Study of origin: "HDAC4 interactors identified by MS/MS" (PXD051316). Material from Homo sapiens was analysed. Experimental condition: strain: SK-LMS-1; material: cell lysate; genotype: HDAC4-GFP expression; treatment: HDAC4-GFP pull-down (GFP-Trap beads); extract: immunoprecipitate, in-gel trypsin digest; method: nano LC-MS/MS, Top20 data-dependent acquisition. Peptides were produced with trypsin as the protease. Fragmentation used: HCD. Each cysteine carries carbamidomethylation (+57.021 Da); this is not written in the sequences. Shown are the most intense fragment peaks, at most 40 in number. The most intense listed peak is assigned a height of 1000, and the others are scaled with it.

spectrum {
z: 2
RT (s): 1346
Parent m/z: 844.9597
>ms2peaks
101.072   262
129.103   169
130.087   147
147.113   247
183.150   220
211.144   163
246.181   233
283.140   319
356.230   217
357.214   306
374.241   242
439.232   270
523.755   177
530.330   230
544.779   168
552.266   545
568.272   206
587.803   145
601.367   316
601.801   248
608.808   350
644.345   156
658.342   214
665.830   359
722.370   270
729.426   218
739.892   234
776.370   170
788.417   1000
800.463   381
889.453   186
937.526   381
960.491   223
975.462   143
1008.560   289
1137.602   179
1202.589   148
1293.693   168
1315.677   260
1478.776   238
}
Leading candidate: LPGQK[+27.9949]EAHAQAGVQVK
How sure: highly likely
Next best: none
Mods: formylation on K5 | Elemental formula: C73H121N23O23 | Backbone bonds with an ion: 14 of 15 | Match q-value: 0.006 | From protein: Histone deacetylase 4 (HDAC4, P56524) | Taxon: Homo sapiens
What each peak is: 101.07 imm(Q); 129.10 y1-H2O; 130.09 y1-NH3; 147.11 y1; 183.15 a2; 211.14 b2; 246.18 y2; 283.14 internal PGQ; 356.23 y3-H2O; 357.21 y3-NH3; 374.24 y3; 439.23 internal PGQK[+27.9949]; 530.33 y5; 544.78 b10^2+; 568.27 internal PGQK[+27.9949]E; 601.37 y6; 608.81 b12^2+; 658.34 b13^2+; 722.37 b14^2+; 729.43 y7; 739.89 y14^2+; 788.42 y15^2+; 800.46 y8; 889.45 b8; 937.53 y9; 960.49 b9; 1008.56 y10; 1137.60 y11; 1293.69 y12; 1315.68 b13; 1478.78 y14